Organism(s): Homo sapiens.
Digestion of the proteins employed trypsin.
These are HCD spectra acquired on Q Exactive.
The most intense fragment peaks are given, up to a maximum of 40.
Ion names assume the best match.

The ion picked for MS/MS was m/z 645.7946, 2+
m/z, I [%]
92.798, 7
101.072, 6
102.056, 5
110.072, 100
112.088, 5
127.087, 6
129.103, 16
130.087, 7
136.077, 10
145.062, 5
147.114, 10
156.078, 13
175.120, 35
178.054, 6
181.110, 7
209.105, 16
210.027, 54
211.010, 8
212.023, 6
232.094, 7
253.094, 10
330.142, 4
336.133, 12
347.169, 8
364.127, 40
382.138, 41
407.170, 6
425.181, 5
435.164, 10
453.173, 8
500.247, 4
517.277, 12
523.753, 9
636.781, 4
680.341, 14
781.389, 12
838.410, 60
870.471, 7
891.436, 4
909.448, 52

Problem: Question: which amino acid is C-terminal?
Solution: Arginine (R).

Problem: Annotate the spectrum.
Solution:
y1: 175.120
y3: 347.169
y5: 517.277
y6: 680.341
y7: 781.389
y8: 838.410
y9: 909.448
y10²⁺: 523.753
b3: 382.138
b4: 453.173
y3-NH3: 330.142
y5-NH3: 500.247
y9-H2O: 891.436
b3-H2O: 364.127
b4-H2O: 435.164
a1: 102.056
a4: 425.181
parent-H2O²⁺: 636.781
int(HA-CO): 181.110
int(HA): 209.105
int(DH): 253.094
immonium H: 110.072
immonium R-NH3: 112.088
immonium Y: 136.077

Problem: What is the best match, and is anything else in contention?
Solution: EDHAGTYGLGDR, probability 99%

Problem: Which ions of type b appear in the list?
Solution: b3 and b4.